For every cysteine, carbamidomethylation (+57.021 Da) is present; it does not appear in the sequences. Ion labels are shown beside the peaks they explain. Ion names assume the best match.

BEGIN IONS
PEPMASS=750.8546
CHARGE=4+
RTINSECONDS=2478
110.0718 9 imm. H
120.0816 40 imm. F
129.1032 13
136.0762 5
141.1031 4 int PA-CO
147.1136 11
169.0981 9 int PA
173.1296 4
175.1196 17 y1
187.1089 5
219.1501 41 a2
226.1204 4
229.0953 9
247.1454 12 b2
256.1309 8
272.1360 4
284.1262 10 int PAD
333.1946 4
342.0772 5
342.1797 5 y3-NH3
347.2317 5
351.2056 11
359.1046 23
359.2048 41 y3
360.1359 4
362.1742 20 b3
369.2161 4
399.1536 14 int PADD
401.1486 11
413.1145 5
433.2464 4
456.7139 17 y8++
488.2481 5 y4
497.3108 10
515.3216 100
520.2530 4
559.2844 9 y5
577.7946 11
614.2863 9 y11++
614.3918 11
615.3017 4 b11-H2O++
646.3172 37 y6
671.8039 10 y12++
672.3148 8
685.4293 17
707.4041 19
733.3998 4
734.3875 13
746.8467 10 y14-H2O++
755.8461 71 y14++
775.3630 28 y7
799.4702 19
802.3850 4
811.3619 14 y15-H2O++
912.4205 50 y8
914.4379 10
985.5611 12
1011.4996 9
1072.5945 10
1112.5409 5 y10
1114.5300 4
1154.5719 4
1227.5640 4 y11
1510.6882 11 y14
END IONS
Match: VFDVNDKVENSLEPADDTVHESAEPSR isolated at M+1 (85%)
Chemical formula: C126H195N35O50
Monoisotopic mass: 2998.3792 Da
Share of listed intensity explained: 55%
Cleavages seen: 13 of 26
Taxon: Homo sapiens

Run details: The sample is from Homo sapiens. Digestion of the proteins employed trypsin. Fragmentation method: HCD.